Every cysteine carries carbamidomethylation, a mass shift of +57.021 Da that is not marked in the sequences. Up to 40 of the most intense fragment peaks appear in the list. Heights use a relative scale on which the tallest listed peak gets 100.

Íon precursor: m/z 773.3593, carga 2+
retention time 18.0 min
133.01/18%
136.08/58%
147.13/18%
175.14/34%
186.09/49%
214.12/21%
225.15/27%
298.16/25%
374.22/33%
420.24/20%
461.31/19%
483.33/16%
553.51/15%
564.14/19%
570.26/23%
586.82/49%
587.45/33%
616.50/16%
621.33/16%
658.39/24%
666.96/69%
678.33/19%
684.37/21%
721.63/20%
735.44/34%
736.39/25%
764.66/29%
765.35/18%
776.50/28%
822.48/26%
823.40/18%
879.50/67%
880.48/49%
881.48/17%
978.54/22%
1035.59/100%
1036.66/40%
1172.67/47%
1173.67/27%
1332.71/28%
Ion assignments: y1 = 175.14 | y4 = 461.31 | y7 = 776.50 | y9 = 978.54 | y10 = 1035.59 | y11 = 1172.67 | y12 = 1332.71 | y12++ = 666.96 | b2 = 214.12 | b3 = 374.22 | a2 = 186.09 | a4 = 483.33 | y11++ or b11++ = 586.82 | precursor-H2O++ = 764.66 | y10 13C = 1036.66 | y11 13C = 1173.67
Match: NVCHGSDSVESAKR (99%)
Modifications: only the fixed ones
Molecular formula: C60H100N22O24S
Theoretical neutral mass: 1544.7002 Da
Mass error: +2.5 ppm
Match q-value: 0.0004
Species: Trypanosoma brucei
Neutral mass: 1544.704 Da

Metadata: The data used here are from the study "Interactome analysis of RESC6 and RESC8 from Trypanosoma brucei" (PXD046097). Organism: Trypanosoma brucei. Sample details: strain: procyclic form 29-13; material: mitochondrial extract; extract: streptavidin pulldown of biotinylated proteins; genotype: RESC8-TurboID, RESC14 RNAi. enzyme=trypsin. Fragment spectra were generated by HCD and measured on Orbitrap Fusion Lumos. The fragment scans are low resolution (about ±0.5 m/z).